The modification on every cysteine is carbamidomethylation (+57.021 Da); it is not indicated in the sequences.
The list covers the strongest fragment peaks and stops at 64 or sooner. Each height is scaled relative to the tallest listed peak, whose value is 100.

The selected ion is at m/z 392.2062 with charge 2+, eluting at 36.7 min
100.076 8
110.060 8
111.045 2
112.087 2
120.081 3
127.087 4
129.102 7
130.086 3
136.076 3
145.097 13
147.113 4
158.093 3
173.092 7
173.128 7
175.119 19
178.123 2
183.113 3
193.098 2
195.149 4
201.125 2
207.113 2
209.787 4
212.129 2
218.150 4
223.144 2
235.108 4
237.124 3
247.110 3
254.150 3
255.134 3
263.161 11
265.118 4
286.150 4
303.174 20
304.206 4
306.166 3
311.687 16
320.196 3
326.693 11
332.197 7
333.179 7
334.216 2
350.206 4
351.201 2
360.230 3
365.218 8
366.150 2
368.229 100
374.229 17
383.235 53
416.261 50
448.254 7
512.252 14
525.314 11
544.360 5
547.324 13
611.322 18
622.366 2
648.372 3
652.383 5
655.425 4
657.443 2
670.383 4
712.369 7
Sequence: ATVM[Oxidation]FAK
P(correct): 0.99
Mods: oxidation on M4 | Theoretical neutral mass: 782.3997 Da | Backbone bonds with an ion: 6 of 6 | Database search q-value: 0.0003 | Order not shown by the fragments: none
Fragment assignments: immonium F (120.08), y1-H2O (129.10), y1-NH3 (130.09), a2 (145.10), y1 (147.11), b2 (173.09), y2-NH3 (201.13), y2 (218.15), b3-H2O (254.15), y5++ (306.17), y3 (365.22), y4-CH4SO (448.25), y4 (512.25), y5-CH4SO (547.32), y5 (611.32), y6-CH4SO (648.37), y6 (712.37)

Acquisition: Sample details: organism: Liquorilactobacillus hordei; strain: TMW 1.1822; material: whole culture cells; treatment: none (single culture); time: 10 hour; medium: water kefir medium. The enzyme used for digestion was trypsin. Instrument used: Q Exactive HF. Fragmentation used: HCD.